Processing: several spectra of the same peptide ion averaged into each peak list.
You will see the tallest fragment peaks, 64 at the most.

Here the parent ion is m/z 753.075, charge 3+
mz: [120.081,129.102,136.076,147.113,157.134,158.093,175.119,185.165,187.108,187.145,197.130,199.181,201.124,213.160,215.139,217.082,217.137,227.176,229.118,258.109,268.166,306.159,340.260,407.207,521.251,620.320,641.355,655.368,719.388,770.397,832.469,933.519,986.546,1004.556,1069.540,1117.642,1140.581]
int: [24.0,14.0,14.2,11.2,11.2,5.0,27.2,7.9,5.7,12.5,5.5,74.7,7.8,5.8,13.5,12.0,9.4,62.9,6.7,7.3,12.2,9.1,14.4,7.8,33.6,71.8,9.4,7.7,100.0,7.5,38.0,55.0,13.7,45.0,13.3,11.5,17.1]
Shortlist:
- LIIAEDVEGEALATLVVNTMR, probability 0.99
PTMs: none
Calculated monoisotopic mass: 2256.2035 Da
Share of listed intensity explained: 84%
Bonds covered: 14 of 20
Organism: Escherichia coli
Peak identities:
| m/z | ion |
|---|---|
| 158.093 | y1-NH3 |
| 175.119 | y1 |
| 185.165 | int. LV-CO |
| 187.145 | int. TL-CO |
| 197.130 | int. TL-H2O |
| 199.181 | a2 |
| 201.124 | int. VE-CO |
| 213.160 | int. LV |
| 215.139 | int. TL |
| 227.176 | b2 |
| 229.118 | int. VE |
| 258.109 | int. GEA |
| 306.159 | y2 |
| 340.260 | b3 |
| 407.207 | y3 |
| 521.251 | y4 |
| 620.320 | y5 |
| 655.368 | b6 |
| 719.388 | y6 |
| 832.469 | y7 |
| 933.519 | y8 |
| 986.546 | y9-H2O |
| 1004.556 | y9 |
| 1069.540 | b10 |
| 1117.642 | y10 |
| 1140.581 | b11 |

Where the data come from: Organism: Escherichia coli. Fragmentation type: HCD.